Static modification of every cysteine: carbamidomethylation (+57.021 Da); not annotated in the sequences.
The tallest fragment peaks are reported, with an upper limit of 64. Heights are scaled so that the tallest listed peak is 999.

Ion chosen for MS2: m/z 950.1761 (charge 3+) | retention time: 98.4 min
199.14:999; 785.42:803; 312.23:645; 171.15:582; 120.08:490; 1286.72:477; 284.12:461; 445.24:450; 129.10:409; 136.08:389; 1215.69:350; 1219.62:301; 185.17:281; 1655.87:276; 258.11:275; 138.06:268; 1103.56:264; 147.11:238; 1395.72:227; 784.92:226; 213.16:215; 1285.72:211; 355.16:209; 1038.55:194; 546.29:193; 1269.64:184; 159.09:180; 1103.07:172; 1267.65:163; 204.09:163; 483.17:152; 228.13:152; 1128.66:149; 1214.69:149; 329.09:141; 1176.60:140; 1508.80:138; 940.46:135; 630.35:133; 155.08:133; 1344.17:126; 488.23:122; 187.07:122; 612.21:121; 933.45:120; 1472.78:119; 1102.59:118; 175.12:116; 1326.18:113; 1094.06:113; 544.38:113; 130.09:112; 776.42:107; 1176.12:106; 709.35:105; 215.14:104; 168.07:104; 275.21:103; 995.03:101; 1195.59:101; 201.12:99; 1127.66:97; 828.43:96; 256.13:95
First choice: VVLVSFQSGYIFIQTDKTLYTPNSK (confidence 99%)
Modified residues: none
Molecular formula: C133H206N30O39
Calculated mass: 2847.5058 Da
Explained intensity: 48%
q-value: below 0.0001
Protein: Complement component c3-1 (C3, F8R8R0)
Residues: 121-145
Protein's organism: Dicentrarchus labrax
Neutral mass: 2847.506 Da
Peak annotations: 120.08 F immonium; 129.10 y1-H2O; 130.09 y1-NH3; 136.08 Y immonium; 147.11 y1; 171.15 a2; 185.17 int(VL-CO); 199.14 b2; 213.16 int(VL); 215.14 int(TL); 312.23 b3; 445.24 y4; 546.29 y5; 709.35 y6; 828.43 y14^2; 995.03 y17^2; 1038.55 y18^2; 1094.06 y19-NH3^2; 1219.62 y21^2; 1267.65 y11; 1395.72 y12; 1508.80 y13; 1655.87 y14

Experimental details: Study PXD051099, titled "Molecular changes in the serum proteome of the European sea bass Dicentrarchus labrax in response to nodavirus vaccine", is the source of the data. In terms of species, the sample is from Dicentrarchus labrax. Recorded for this sample: material: blood serum. Protease used: trypsin. The instrument was Orbitrap Exploris 480.